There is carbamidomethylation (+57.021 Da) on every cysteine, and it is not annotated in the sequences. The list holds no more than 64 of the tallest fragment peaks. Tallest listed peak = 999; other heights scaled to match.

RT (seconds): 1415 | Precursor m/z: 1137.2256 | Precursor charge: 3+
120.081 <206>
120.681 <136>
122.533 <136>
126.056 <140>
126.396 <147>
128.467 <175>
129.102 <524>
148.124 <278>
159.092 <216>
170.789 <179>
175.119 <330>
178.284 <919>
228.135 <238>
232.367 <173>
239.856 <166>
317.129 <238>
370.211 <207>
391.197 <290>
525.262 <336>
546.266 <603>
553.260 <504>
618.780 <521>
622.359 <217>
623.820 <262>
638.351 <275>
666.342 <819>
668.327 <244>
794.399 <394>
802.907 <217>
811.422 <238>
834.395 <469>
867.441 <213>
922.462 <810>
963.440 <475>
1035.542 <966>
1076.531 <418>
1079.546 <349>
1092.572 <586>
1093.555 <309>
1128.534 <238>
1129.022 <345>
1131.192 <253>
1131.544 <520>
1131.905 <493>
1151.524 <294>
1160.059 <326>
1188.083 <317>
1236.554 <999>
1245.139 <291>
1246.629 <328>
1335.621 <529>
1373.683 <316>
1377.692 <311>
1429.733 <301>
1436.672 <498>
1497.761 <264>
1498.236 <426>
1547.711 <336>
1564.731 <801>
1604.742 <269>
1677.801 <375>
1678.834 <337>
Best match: GMQVHIQQIGPGMVQQIQTVCIECKGQGER (almost certain)
Molecular formula: C141H237N45O45S4; Monoisotopic mass: 3408.6523 Da; Share of listed intensity explained: 61%; Bond coverage: 21 of 29; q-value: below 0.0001; From protein: DnaJ homolog subfamily A member 4 (Dnaja4, Q9JMC3); Taxon: Mus musculus; Order not fixed by the main ion series: G1-Q3, P11-G12, V14-Q15, C24-K25, G26-E29
Peaks accounted for: 1236.554 [y10], 1035.542 [b9], 666.342 [b6], 922.462 [b8], 1564.731 [y13], 546.266 [y5], 1092.572 [b10], 1335.621 [y11], 618.780 [y10^2+], 1131.544 [precursor-17^3+], 553.260 [b5], 1436.672 [y12], 963.440 [y8], 834.395 [y7], 1076.531 [y9], 794.399 [b7], 1677.801 [y14], 1547.711 [y13-17], 525.262 [a5], 175.119 [y1], 1246.629 [b12], 1188.083 [y21^2+], 1377.692 [b13], 638.351 [a6], 1497.761 [y26^2+], 623.820 [b12^2+], 668.327 [y11^2+], 228.135 [QV internal], 317.129 [b3], 802.907 [b15^2+], 370.211 [IQQ internal]

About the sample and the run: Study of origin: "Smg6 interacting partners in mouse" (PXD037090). In terms of species, the sample is from Mus musculus. The enzyme used for digestion was trypsin. Spectra were acquired by HCD fragmentation; the instrument was LTQ Orbitrap Elite.